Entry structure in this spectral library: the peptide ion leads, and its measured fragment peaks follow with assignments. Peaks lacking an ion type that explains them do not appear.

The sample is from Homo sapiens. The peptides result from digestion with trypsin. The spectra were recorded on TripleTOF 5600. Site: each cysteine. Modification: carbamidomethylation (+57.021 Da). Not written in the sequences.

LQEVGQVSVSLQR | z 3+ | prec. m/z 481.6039
503.291 ... 1000 y4
689.399 ... 1000 y6
655.341 ... 521 b6
602.354 ... 305 y5
527.291 ... 215 b5
303.175 ... 198 y2
285.159 ... 137 VGQ internal
788.454 ... 137 y7
638.308 ... 136 b6-NH3
754.409 ... 136 b7
671.386 ... 110 y6-H2O
386.222 ... 110 y7-NH3 2+
841.448 ... 107 b8
175.120 ... 106 y1
371.194 ... 99 b3
394.741 ... 99 y7 2+
Assignment confidence: near certain, 99%

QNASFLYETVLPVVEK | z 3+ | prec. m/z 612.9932
684.433 ... 1000 y6
571.350 ... 604 y5
884.552 ... 551 y8
86.099 ... 404 immonium L/I
1013.586 ... 385 y9
783.493 ... 329 y7
643.323 ... 306 b6-H2O
401.180 ... 275 b4
953.450 ... 236 b8
276.154 ... 200 y2
824.393 ... 193 b7
530.246 ... 183 b5-H2O
425.242 ... 180 PVVE internal
661.329 ... 174 b6
936.425 ... 155 b8-NH3
120.082 ... 149 immonium F
Assignment confidence: near certain, 99%

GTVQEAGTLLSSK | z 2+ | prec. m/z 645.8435
776.458 ... 1000 y8
636.842 ... 693 parent-H2O 2+
705.422 ... 596 y7
234.143 ... 594 y2
643.312 ... 594 b7
905.477 ... 594 y9
321.177 ... 497 y3
86.094 ... 495 immonium L/I
240.135 ... 424 b3-H2O
Assignment confidence: near certain, 99%

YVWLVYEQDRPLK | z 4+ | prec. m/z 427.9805
524.777 ... 1000 y8 2+
449.220 ... 848 b3
136.078 ... 550 immonium Y
562.305 ... 518 b4
756.436 ... 446 y6
159.093 ... 279 immonium W
434.240 ... 268 y7-H2O 2+
263.136 ... 249 b2
235.147 ... 229 a2
885.467 ... 208 y7
628.381 ... 199 y5
443.239 ... 178 y7 2+
513.355 ... 149 y4
739.402 ... 137 y6-NH3
574.306 ... 120 y9 2+
300.172 ... 119 WL internal
86.097 ... 110 immonium L/I
350.182 ... 102 y8 3+
867.467 ... 99 y7-H2O
516.256 ... 98 y8-NH3 2+
147.114 ... 79 y1
536.200 ... 78 YEQD internal
Assignment confidence: near certain, 99%